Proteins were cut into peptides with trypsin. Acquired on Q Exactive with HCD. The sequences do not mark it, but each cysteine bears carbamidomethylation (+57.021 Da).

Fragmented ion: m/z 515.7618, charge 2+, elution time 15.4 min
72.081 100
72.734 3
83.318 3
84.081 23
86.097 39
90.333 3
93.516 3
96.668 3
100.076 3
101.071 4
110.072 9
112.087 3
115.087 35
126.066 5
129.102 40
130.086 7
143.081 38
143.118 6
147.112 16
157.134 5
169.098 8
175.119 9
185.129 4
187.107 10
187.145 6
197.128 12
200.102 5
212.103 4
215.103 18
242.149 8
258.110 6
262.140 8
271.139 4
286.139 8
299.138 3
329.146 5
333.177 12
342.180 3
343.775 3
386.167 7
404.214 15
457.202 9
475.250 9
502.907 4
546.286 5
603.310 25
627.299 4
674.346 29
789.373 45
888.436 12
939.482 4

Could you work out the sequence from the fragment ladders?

For precursor m/z 515.7618 and charge 2+: neutral mass 1029.509 Da.

Starting from water plus a proton (19.018), the y series reads from the C-terminus:
y1 147.112: +128.094 = K
y2 262.140: +115.028 = D
y3 333.177: +71.037 = A
y4 404.214: +71.037 = A
y5 475.250: +71.036 = A
y6 546.286: +71.036 = A
y7 603.310: +57.024 = G
y8 674.346: +71.036 = A
y9 789.373: +115.027 = D
y10 888.436: +99.063 = V
From the last y ion to the intact peptide (MH+): 142.08 = a mass that would fit A + A

b-ion series, N-terminus onward, starting at 1.007 (a proton):
b2 143.081: +142.074 = a mass that would fit A + A
b3 242.149: +99.068 = V

Partial sequence: [142.074 Da]VDAGAAAADK.

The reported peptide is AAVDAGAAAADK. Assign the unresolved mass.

The gap of 142.074 is AA, calculated 142.074.
The peptide's calculated mass is 1029.509 Da.

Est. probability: 99%
Peaks accounted for:
| m/z | ion |
|---|---|
| 147.112 | y1 |
| 262.140 | y2 |
| 333.177 | y3 |
| 404.214 | y4 |
| 475.250 | y5 |
| 546.286 | y6 |
| 603.310 | y7 |
| 674.346 | y8 |
| 789.373 | y9 |
| 888.436 | y10 |
| 143.081 | b2 |
| 242.149 | b3 |
| 129.102 | y1-H2O |
| 130.086 | y1-NH3 |
| 115.087 | a2 |
| 187.107 | int(VD-CO) |
| 200.102 | int(AGA) |
| 215.103 | int(VD) |
| 258.110 | int(AAD) |
| 271.139 | int(AGAA) |
| 286.139 | int(AVD) |
| 329.146 | int(AAAD) |
| 72.081 | immonium V |
| 84.081 | immonium K-NH3 |